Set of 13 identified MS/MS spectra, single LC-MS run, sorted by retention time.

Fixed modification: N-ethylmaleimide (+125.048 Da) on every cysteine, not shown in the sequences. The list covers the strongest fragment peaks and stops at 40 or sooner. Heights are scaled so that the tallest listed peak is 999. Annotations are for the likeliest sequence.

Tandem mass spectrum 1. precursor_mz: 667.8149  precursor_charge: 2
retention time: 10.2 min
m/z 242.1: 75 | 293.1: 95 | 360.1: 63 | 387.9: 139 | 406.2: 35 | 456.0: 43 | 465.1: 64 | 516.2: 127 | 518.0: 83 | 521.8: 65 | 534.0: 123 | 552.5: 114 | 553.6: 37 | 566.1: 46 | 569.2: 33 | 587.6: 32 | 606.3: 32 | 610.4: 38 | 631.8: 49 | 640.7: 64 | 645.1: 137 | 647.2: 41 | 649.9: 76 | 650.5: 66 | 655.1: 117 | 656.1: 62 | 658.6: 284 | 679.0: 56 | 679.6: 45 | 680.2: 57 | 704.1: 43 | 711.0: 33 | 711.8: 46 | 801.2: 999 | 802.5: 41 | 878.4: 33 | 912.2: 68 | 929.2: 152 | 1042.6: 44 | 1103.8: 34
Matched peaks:
y4 518.0
y5 +E 647.2
y6 +G 704.1
y7 +P 801.2
y8 +Q 929.2
y8 2+ 465.1
y9 2+ +I 521.8
b2 +EY 293.1
b3 +I 406.2
b4 +Q 534.0
y8-NH3 912.2
b3-H2O 387.9
b4-H2O 516.2
precursor-H2O 2+ 658.6
Putative peptide: EYIQPGENQEK (99%)
Mods: none | Calculated monoisotopic mass: 1333.6150 Da | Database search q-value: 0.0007

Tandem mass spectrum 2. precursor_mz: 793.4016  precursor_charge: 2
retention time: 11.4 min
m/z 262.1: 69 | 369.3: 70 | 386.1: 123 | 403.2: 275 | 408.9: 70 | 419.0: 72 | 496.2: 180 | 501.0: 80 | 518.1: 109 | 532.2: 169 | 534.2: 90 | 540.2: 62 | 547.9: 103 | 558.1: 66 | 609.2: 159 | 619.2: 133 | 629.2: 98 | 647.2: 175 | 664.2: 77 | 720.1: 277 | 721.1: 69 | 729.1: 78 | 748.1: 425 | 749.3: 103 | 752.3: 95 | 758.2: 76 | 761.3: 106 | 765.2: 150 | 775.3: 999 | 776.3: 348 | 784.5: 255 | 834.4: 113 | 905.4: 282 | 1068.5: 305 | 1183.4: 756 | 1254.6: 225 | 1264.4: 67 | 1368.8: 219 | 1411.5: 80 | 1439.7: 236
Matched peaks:
y4 403.2
y5 +D 518.1
y7 +AY 752.3
y11 2+ 609.2
b3 +RVI 369.3
b4 +Y 532.2
b5 +S 619.2
b7 +SQ 834.4
b8 +A 905.4
b9 +Y 1068.5
b10 +D 1183.4
b11 +A 1254.6
b12 +N 1368.8
b13 +A 1439.7
y4-NH3 386.1
y6-NH3 664.2
precursor-H2O 2+ 784.5
Putative peptide: RVIYSSQAYDANAK (99%)
Mods: none | Calculated monoisotopic mass: 1584.7896 Da | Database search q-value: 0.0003

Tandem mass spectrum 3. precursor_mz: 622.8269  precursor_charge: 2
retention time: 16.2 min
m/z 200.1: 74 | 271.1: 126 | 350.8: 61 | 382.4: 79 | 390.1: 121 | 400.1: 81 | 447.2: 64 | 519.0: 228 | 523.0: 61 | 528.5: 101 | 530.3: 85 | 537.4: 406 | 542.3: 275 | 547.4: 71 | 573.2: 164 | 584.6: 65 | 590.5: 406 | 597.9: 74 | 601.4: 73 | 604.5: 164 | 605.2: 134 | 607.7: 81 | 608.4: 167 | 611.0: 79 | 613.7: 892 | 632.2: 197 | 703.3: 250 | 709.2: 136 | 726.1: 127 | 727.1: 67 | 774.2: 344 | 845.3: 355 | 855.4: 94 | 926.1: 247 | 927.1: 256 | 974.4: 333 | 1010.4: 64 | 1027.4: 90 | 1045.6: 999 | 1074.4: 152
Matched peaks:
y4 390.1
y5 +E 519.0
y6 +I 632.2
y7 +A 703.3
y8 +A 774.2
y9 +A 845.3
y10 +E 974.4
y11 +A 1045.6
b3 +AQA 271.1
b4 +E 400.1
b6 +AA 542.3
b8 +AI 726.1
b9 +E 855.4
b11 +AT 1027.4
b8-NH3 709.2
b11-NH3 1010.4
precursor-H2O 2+ 613.7
b8 13C 727.1
Putative peptide: AQAEAAAIEATAK (99%)
Mods: none | Calculated monoisotopic mass: 1243.6408 Da | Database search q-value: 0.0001

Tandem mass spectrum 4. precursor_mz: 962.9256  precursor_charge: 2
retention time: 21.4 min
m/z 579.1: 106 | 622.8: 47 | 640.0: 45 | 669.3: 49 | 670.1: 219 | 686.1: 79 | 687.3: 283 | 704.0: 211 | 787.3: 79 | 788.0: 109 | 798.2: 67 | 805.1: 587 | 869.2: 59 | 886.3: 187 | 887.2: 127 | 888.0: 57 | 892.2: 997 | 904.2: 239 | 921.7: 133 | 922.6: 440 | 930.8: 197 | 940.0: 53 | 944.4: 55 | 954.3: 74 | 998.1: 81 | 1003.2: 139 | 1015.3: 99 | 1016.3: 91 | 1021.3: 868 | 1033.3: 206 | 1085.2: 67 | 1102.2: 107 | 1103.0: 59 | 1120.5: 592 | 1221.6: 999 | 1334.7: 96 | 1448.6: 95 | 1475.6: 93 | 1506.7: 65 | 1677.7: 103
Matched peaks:
y5 579.1
y8 +SPE 892.2
y9 +E 1021.3
y10 +V 1120.5
y11 +T 1221.6
y12 +I 1334.7
y13 +N 1448.6
y14 2+ +M(+15.99) 798.2
b7 704.0
b9 +TV 904.2
b10 +E 1033.3
b14 1475.6
b16 +SD 1677.7
y9-H2O 1003.2
b7-H2O 686.1
b7-NH3 687.3
b9-H2O 886.3
b10-H2O 1015.3
b8-NH3 or y7-NH3 788.0
b8 or y7 805.1
b9-H2O 13C 887.2
Putative peptide: GSANM(+15.99)NITVESPEESDTK (99%)
Mods: oxidation on M5 | Calculated monoisotopic mass: 1923.8368 Da | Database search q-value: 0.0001

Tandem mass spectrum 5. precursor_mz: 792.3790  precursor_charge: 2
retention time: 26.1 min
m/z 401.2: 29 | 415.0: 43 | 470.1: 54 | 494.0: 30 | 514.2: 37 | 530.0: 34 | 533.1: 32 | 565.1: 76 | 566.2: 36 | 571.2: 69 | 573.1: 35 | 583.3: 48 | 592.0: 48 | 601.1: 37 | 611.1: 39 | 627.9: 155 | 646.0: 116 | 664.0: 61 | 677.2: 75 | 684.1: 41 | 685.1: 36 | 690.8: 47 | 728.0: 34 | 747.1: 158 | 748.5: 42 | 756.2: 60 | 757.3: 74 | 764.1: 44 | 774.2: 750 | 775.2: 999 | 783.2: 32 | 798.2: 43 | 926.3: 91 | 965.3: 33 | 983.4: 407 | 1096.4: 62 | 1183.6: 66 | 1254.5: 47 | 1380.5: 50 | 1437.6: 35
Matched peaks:
y4 514.2
y5 +G 571.2
y6 +L 684.1
y7 +N 798.2
y9 +GA 926.3
y10 +G 983.4
y11 +L 1096.4
y12 +S 1183.6
y13 +A 1254.5
y13 2+ 627.9
b3 +CTA 401.2
b5 +SL 601.1
b14 1437.6
y10-H2O 965.3
b4-H2O 470.1
a5 573.1
Putative peptide: CTASLGGANLGETHK (99%)
Mods: only the fixed ones | Calculated monoisotopic mass: 1582.7410 Da | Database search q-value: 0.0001 | Source protein: CUB and zona pellucida-like domain-containing protein 1 (Cuzd1, P70412)

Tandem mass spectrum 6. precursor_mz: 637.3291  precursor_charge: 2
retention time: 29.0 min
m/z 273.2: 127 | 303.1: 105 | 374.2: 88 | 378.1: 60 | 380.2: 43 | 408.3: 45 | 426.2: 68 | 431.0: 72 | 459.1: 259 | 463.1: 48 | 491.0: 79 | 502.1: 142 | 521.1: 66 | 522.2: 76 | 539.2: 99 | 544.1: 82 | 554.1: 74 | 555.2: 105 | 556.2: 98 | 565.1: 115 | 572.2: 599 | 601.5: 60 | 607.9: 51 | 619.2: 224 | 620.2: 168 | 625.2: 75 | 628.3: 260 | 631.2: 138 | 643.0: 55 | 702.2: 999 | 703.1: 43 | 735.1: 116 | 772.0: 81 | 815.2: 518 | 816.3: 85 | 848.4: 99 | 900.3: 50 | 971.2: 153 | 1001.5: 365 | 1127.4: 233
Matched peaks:
y3 +GVK 303.1
y4 +A 374.2
y5 +Q 502.1
y6 +E 631.2
y7 +A 702.2
y8 +I 815.2
y8 2+ 408.3
y9 +W 1001.5
y10 2+ +Q 565.1
b3 +SGQ 273.2
b4 +W 459.1
b5 +I 572.2
b6 +A 643.0
b7 +E 772.0
b8 +Q 900.3
b9 +A 971.2
b11 +GV 1127.4
b5-H2O 554.1
b5-NH3 555.2
b6-H2O 625.2
a4 431.0
a5 544.1
precursor-H2O 2+ 628.3
y7 13C 703.1
y8 13C 816.3
Putative peptide: SGQWIAEQAGVK (99%)
Mods: none | Calculated monoisotopic mass: 1272.6463 Da | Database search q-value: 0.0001

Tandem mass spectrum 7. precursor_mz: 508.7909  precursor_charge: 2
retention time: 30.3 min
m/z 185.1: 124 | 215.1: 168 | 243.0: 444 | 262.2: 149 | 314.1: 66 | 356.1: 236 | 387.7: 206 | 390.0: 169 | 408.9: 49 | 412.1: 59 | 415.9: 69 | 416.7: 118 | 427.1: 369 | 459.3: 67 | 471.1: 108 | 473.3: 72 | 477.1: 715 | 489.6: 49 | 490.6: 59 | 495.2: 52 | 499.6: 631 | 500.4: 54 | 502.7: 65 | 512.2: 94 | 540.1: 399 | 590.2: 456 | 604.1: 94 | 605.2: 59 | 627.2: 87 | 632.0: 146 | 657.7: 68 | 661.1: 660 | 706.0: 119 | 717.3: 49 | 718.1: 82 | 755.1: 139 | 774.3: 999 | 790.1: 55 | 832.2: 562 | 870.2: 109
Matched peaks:
y2 +SR 262.2
y3 +Q 390.0
y4 +S 477.1
y5 +I 590.2
y6 +A 661.1
y7 +I 774.3
y7 2+ 387.7
b2 +LE 243.0
b3 +I 356.1
b4 +A 427.1
b5 +I 540.1
b6 +S 627.2
b7 +Q 755.1
y4-H2O 459.3
b4-H2O 408.9
a2 215.1
a5 512.2
precursor-H2O 2+ 499.6
Putative peptide: LEIAISQSR (99%)
Mods: none | Calculated monoisotopic mass: 1015.5662 Da | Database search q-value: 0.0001

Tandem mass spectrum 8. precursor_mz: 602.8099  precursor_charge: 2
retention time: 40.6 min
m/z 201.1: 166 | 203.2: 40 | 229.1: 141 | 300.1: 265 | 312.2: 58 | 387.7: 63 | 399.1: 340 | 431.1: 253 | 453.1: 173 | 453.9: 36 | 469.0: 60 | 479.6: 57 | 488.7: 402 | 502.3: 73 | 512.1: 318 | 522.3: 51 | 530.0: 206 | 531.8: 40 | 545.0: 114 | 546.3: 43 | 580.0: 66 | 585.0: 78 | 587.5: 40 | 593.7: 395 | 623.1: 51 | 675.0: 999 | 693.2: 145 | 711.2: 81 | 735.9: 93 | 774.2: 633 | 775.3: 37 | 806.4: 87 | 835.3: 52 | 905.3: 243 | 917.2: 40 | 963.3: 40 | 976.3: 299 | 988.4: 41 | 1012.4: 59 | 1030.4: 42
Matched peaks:
y2 +HR 312.2
y3 +S 399.1
y4 +I 512.1
y5 +Y 675.0
y6 +V 774.2
y6 2+ 387.7
y7 +M 905.3
y7 2+ 453.1
y8 +A 976.3
y8 2+ 488.7
b2 +DI 229.1
b3 +A 300.1
b4 +M 431.1
b6 +VY 693.2
b7 +I 806.4
b9 +SH 1030.4
y8-H2O 2+ 479.6
b9-H2O 1012.4
a2 201.1
precursor-H2O 2+ 593.7
y6 13C 775.3
Putative peptide: DIAMVYISHR (99%)
Mods: none | Calculated monoisotopic mass: 1203.6070 Da | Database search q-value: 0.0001

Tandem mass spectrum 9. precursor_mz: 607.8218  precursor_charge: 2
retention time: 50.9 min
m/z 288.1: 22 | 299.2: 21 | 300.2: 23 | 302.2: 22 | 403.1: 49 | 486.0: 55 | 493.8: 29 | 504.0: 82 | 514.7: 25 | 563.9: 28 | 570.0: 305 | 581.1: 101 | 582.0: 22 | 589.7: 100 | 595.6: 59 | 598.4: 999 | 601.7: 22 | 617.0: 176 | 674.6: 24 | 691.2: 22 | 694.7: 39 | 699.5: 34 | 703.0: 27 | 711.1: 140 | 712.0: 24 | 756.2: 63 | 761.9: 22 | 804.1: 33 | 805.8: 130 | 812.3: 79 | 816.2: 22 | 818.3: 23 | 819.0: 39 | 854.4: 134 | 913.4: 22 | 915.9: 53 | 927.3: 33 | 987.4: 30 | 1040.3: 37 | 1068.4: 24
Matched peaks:
y2 +LR 288.1
y6 711.1
y7 +T 812.3
y8 +T 913.4
y9 2+ +D 514.7
b4 403.1
b5 +T 504.0
b6 +I 617.0
b9 +PNV 927.3
b10 +L 1040.3
y5-NH3 581.1
b5-H2O 486.0
y5-NH3 13C 582.0
y6 13C 712.0
Putative peptide: ADDTTIPNVLR (99%)
Mods: none | Calculated monoisotopic mass: 1213.6303 Da | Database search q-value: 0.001

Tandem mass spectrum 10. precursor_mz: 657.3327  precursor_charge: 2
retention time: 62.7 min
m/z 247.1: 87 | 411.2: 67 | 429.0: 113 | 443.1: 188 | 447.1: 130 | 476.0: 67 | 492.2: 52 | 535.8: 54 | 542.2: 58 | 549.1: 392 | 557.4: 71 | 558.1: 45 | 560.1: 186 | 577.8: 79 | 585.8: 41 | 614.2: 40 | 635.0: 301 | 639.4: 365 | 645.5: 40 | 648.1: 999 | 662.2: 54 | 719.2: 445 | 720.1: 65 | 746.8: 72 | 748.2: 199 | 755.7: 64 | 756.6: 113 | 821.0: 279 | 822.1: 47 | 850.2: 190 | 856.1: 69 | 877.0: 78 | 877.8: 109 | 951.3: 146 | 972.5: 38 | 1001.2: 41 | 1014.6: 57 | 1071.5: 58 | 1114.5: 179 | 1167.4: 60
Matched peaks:
y4 492.2
y5 +G 549.1
y6 +I 662.2
y7 +G 719.2
y8 +M 850.2
y9 +T 951.3
y9 2+ 476.0
y10 +Y 1114.5
b4-NH3 447.1
b6-NH3 635.0
b7-NH3 748.2
precursor-H2O 2+ 648.1
y7 13C 720.1
Putative peptide: QAYTMGIGTIMK (99%)
Mods: none | Calculated monoisotopic mass: 1312.6519 Da | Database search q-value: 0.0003

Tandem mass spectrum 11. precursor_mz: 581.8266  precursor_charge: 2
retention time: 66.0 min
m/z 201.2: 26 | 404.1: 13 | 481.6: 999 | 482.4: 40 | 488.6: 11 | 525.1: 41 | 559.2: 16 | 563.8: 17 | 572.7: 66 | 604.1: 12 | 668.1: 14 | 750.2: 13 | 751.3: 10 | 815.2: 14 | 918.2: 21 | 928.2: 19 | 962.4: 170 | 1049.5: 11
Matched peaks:
y4 404.1
y9 962.4
y9 2+ 481.6
y10 2+ +S 525.1
b2 +IS 201.2
b5 +PNF 559.2
precursor-H2O 2+ 572.7
Putative peptide: ISPNFSISLGK (99%)
Mods: none | Calculated monoisotopic mass: 1161.6394 Da | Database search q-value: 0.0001

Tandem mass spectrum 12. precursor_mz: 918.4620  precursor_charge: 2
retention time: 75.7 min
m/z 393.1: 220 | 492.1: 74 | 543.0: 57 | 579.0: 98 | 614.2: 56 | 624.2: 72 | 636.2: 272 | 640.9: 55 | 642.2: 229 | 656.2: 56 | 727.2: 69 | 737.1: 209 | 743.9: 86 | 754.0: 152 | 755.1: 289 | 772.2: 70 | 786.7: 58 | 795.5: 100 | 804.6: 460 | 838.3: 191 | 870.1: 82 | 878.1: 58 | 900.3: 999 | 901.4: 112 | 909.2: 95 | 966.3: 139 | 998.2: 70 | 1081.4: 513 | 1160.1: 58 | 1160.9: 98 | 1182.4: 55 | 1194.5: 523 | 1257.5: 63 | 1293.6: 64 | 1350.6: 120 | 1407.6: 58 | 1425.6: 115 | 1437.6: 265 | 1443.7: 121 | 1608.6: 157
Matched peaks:
y3 +SMR 393.1
y4 +V 492.1
y5 +S 579.0
y6 +G 636.2
y7 +T 737.1
y8 +T 838.3
y9 +Q 966.3
y10 +D 1081.4
y11 +I 1194.5
y12 +V 1293.6
y13 +G 1350.6
y14 +S 1437.6
y16 2+ +AV 804.6
b6 543.0
b7 +V 642.2
b8 +I 755.1
b10 +DQ 998.2
b13 +TTG 1257.5
b15 +SV 1443.7
y16-H2O 2+ 795.5
b7-H2O 624.2
b12-H2O 1182.4
b15-H2O 1425.6
a7 614.2
a8 727.2
precursor-H2O 2+ 909.2
Putative peptide: IDAVSGVIDQTTGSVSMR (99%)
Mods: none | Calculated monoisotopic mass: 1834.9095 Da | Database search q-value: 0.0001

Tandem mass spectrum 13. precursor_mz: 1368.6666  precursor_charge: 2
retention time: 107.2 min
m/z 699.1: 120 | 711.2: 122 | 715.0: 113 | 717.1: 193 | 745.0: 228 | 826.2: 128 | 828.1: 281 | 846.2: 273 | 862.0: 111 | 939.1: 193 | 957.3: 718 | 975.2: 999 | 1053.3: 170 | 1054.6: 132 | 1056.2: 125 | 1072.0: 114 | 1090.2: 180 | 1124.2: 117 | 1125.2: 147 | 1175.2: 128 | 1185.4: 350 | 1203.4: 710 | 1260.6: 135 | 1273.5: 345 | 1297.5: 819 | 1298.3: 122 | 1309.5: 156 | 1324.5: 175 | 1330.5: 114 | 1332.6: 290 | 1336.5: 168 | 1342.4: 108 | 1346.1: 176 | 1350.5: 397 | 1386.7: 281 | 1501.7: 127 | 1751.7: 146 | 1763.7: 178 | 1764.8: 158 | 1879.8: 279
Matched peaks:
y7 711.2
y11 1053.3
y13 +GY 1273.5
y14 +I 1386.7
y15 +D 1501.7
y17 +SY 1751.7
y19 +GA 1879.8
b13 1350.5
a10 957.3
Putative peptide: SQWIIGGDGASYDIGYGGLDHVIASGK (90%)
Mods: none | Calculated monoisotopic mass: 2735.3191 Da | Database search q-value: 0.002

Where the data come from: Digested with trypsin. Fragment spectra were generated by CID and measured on Orbitrap Fusion Lumos. Low-resolution MS/MS; allow 0.5 m/z on fragment masses.